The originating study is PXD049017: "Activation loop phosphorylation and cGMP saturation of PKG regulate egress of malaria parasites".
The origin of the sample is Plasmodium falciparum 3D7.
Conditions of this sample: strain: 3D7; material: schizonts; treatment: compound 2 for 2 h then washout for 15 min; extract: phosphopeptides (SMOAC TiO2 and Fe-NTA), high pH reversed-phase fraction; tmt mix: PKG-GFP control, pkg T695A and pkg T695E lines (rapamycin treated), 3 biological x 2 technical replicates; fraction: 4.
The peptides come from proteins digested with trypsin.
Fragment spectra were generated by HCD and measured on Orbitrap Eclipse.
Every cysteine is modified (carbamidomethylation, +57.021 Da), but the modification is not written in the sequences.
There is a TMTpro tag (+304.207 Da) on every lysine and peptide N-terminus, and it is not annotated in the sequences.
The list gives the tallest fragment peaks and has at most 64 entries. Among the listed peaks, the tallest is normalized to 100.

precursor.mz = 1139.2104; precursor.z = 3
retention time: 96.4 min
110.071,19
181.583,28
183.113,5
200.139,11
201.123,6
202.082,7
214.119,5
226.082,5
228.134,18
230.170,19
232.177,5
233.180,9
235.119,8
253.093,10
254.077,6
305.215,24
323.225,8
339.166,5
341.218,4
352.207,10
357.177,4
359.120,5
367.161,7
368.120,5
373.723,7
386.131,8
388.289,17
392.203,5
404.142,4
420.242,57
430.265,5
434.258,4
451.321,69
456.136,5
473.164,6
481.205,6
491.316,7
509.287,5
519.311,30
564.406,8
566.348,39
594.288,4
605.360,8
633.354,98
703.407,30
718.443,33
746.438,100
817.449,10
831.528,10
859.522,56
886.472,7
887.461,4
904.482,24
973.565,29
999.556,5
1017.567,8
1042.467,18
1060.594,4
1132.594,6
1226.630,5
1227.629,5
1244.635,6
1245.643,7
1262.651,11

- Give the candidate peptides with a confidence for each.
  1. DVNLINSS[+79.9663]DINLEDNNEDISNHDK	fairly high
2. DVNLINS[+79.9663]SDINLEDNNEDISNHDK	very low
The peaks do not settle the modification site.

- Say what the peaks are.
  746.438,b4
633.354,b3
451.321,y1
420.242,b1
859.522,b5
566.348,y2
718.443,a4
703.407,y3
519.311,b2
973.565,b6
904.482,y5
305.215,tag ion
110.071,Imm-H
228.134,internal NL
200.139,internal NL-CO
253.093,internal HD
817.449,y4
831.528,a5
352.207,y3++
1017.567,y6
605.360,a3
886.472,y5-H2O
202.082,internal NS
491.316,a2
1132.594,y7
201.123,internal IS
473.164,internal EDNN
509.287,y6++
339.166,internal NLE-H2O
183.113,internal IS-H2O
214.119,internal VN
999.556,y6-H2O
359.120,internal EDN
341.218,internal NLI
1060.594,b7
887.461,y5-NH3
357.177,internal NLE

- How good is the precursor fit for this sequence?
  The error is +0.6 ppm relative to the theoretical m/z of 1139.2097.

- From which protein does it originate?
  Uncharacterized protein (PF3D7_0807600, C0H4S8), residues 414 to 437.

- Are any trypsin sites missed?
  Missed sites: 0.